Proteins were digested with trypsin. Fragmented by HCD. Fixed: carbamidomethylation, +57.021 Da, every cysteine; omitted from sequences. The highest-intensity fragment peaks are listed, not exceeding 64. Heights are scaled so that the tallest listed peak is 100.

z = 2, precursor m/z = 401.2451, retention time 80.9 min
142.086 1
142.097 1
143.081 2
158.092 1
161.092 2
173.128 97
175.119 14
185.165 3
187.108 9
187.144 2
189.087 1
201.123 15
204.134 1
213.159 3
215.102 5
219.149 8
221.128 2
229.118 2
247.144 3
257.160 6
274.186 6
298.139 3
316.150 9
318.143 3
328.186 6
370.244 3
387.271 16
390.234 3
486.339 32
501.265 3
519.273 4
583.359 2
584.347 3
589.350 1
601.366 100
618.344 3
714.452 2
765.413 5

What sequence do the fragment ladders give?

Taking the precursor at m/z 401.2451 with its charge of 2+, we get a neutral mass of 800.476 Da.

y-ion series, C-terminus onward, starting at 19.018 (water plus a proton):
y1 175.119: +156.101 = R
y2 274.186: +99.067 = V
y3 387.271: +113.085 = L/I
y4 486.339: +99.068 = V
y5 601.366: +115.027 = D
y6 714.452: +113.086 = L/I
Intact peptide (MH+) less the final y ion: 87.03 = S

b-ion series, N-terminus onward, starting at 1.007 (a proton):
b2 201.123: +200.116 = maybe L/I + S, or T + V; order not shown
b3 316.150: +115.027 = D

We match the spectrum to SLDVLVR, calculated mass 800.476 Da. The mass differences alone cannot distinguish L from I.

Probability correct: 99%
Matched peaks: [(175.119, "y1 +R"), (274.186, "y2 +V"), (387.271, "y3 +L"), (486.339, "y4 +V"), (601.366, "y5 +D"), (714.452, "y6 +L"), (201.123, "b2 +SL"), (316.150, "b3 +D"), (158.092, "y1-NH3"), (257.160, "y2-NH3"), (370.244, "y3-NH3"), (583.359, "y5-H2O"), (298.139, "b3-H2O"), (173.128, "a2"), (185.165, "int VL-CO"), (187.108, "int DV-CO"), (213.159, "int VL"), (215.102, "int DV"), (229.118, "int LD"), (328.186, "int LDV")]